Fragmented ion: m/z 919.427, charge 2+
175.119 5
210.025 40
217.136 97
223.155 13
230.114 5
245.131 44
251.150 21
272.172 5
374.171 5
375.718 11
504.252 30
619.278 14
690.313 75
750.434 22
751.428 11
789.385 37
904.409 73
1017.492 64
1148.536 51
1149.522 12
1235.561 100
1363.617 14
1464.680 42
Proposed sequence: MIQ[Deamidated]TQSMLDVADNSGAR (80%); else MIQTQSMLDVADNSGAR picked at isotope +1 (20%)
From protein: Large ribosomal subunit protein uL14 (rplN, Q88QM5)
Precursor neutral mass: 1836.839 Da
Matched peaks (top candidate):
* 175.119 = y1
* 217.136 = a2
* 230.114 = TQ internal
* 245.131 = b2
* 374.171 = b3
* 504.252 = y5
* 619.278 = y6
* 690.313 = b6
* 789.385 = y8
* 904.409 = y9
* 1017.492 = y10
* 1148.536 = b10
* 1235.561 = y12
* 1363.617 = y13
* 1464.680 = y14

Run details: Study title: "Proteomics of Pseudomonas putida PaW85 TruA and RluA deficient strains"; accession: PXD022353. Taxon: Pseudomonas putida KT2440. The sample: strain: PaW85 (KT2440 isogenic); material: whole cells; genotype: wild type; medium: M9 glucose + casamino acids; time: mid-log phase. Enzyme: trypsin. For these measurements the instrument was LTQ Orbitrap XL.